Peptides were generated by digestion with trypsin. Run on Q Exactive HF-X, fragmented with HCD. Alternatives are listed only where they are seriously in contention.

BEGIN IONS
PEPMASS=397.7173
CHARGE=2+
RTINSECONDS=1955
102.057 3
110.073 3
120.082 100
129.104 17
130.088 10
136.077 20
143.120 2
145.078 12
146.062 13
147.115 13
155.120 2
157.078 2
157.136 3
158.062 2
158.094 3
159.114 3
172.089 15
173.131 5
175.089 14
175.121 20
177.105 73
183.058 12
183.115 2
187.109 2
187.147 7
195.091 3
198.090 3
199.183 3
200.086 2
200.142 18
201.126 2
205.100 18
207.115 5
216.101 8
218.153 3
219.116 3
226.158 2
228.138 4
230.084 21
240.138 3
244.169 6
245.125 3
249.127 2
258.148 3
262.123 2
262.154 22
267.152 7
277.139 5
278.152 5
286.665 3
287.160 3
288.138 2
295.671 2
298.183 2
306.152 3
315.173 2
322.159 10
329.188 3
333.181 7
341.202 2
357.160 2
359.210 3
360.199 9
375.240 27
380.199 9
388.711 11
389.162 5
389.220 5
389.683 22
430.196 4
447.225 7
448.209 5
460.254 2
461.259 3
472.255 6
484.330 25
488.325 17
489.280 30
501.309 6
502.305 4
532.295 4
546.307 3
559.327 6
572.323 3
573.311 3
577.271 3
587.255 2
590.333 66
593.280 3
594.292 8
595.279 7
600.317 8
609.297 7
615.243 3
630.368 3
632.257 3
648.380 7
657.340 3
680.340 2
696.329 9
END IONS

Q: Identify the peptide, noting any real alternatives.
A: GFTNISR (0.95)

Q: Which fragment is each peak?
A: F immonium (120.082) | y1-17 (158.094) | int IS-28 (173.131) | y1 (175.121) | a2 (177.105) | int IS-18 (183.115) | int TN-18 (198.090) | int NI-28 (200.142) | int IS (201.126) | b2 (205.100) | int TN (216.101) | int NI (228.138) | y2-17 (245.125) | int FT (249.127) | y2 (262.154) | a3 (278.152) | y5-18^2+ (286.665) | y5-17^2+ (287.160) | b3-18 (288.138) | y5^2+ (295.671) | b3 (306.152) | int NIS (315.173) | int TNI (329.188) | y6-18^2+ (360.199) | y3 (375.240) | prec-18^2+ (388.711) | y4-17 (472.255) | y4 (489.280) | y5-18 (572.323) | y5-17 (573.311) | y5 (590.333)

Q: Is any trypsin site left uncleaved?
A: No site was missed.

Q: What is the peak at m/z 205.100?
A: m/z 205.100: b2, the first 2 residues (GF), charge 1+.

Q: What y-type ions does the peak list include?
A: y1, y2, y3, y4 and y5.

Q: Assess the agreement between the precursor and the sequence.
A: Calculated m/z 397.7114 implies an error of +14.8 ppm.